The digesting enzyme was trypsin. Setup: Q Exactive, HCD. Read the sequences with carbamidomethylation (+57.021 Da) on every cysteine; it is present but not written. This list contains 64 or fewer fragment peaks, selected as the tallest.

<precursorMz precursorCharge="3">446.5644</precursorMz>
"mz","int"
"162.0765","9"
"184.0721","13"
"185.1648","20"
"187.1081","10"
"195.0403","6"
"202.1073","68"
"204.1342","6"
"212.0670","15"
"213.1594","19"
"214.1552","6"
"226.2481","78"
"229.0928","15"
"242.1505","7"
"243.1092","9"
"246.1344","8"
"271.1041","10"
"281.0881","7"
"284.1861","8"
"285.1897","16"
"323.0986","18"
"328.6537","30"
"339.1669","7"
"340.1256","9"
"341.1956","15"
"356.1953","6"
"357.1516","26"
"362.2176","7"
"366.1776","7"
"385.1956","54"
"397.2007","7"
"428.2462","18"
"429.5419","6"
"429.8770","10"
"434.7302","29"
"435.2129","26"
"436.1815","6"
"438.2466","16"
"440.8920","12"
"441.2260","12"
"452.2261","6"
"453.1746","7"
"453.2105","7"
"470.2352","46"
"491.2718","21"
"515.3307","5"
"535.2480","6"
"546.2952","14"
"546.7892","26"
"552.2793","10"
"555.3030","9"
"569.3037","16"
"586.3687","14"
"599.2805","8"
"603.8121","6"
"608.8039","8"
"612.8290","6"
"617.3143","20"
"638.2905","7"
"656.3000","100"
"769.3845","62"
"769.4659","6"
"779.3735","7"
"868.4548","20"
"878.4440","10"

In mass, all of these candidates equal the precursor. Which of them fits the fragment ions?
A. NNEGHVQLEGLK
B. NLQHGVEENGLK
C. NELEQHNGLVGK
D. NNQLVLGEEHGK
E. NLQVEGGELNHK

It is D, NNQLVLGEEHGK. Count of matched b and y ions: 2 for A, 1 for B, 1 for C, 15 for D and 1 for E.

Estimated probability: 99%
Annotation: 185.1648 int. LV-CO; 187.1081 y2-NH3; 204.1342 y2; 212.0670 b2-NH3; 213.1594 int. LV; 214.1552 int. QL-CO; 229.0928 b2; 242.1505 int. QL; 243.1092 int. NQ; 328.6537 y6 2+; 340.1256 b3-NH3; 341.1956 y3; 356.1953 int. NQL; 357.1516 b3; 385.1956 y7 2+; 434.7302 y8 2+; 440.8920 p-NH3 3+; 441.2260 p-NH3 3+ isotope; 452.2261 b4-H2O; 453.1746 int. GEEH; 453.2105 b4-NH3; 470.2352 b4; 491.2718 y9 2+; 546.2952 y10-H2O 2+; 546.7892 y10-NH3 2+; 552.2793 b5-NH3; 555.3030 y10 2+; 569.3037 b5; 599.2805 y5; 603.8121 y11-NH3 2+; 638.2905 y6-H2O; 656.3000 y6; 769.3845 y7; 868.4548 b8